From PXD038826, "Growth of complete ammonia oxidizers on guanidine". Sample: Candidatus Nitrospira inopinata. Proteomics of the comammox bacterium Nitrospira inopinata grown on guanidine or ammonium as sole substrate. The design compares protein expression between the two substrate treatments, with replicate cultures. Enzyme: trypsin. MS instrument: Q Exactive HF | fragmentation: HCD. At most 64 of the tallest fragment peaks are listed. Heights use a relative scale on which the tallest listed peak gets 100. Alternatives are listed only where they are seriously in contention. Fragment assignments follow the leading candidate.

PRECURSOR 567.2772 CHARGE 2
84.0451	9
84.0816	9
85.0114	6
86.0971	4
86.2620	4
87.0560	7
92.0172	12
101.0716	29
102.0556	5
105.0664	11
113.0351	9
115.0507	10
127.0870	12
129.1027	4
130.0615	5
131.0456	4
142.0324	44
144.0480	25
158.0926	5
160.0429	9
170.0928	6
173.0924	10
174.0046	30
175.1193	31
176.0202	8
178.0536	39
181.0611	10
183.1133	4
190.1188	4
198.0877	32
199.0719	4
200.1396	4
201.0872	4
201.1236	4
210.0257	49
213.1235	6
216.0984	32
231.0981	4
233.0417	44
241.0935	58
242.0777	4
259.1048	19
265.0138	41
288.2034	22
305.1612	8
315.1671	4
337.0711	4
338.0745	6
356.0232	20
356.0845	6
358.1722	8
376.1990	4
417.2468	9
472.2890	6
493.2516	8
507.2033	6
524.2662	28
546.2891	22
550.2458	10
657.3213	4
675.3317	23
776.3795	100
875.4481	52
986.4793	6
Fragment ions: 175.1193 is y1; 288.2034 is y2; 417.2468 is y3; 546.2891 is y4; 675.3317 is y5; 776.3795 is y6; 875.4481 is y7; 131.0456 is b1; 259.1048 is b2; 358.1722 is b3; 158.0926 is y1-NH3; 657.3213 is y5-H2O; 986.4793 is y8-NH3; 493.2516 is y8-H2O++; 241.0935 is b2-H2O; 242.0777 is b2-NH3; 84.0451 is immonium E-H2O; 86.0971 is immonium L/I; 101.0716 is immonium Q; 102.0556 is immonium E
Candidates, best first:
* (+43.01)-SQVTEEELR - 0.90
PTMs: carbamylation on the N-terminus
Chemical formula: C45H76N14O20
Precursor error: +3.4 ppm
Bond coverage: 8 of 8
Protein: Multicopper oxidase (NITINOP_1014, A0A0S4KPR2)
Protein's organism: Candidatus Nitrospira
Precursor neutral mass: 1132.540 Da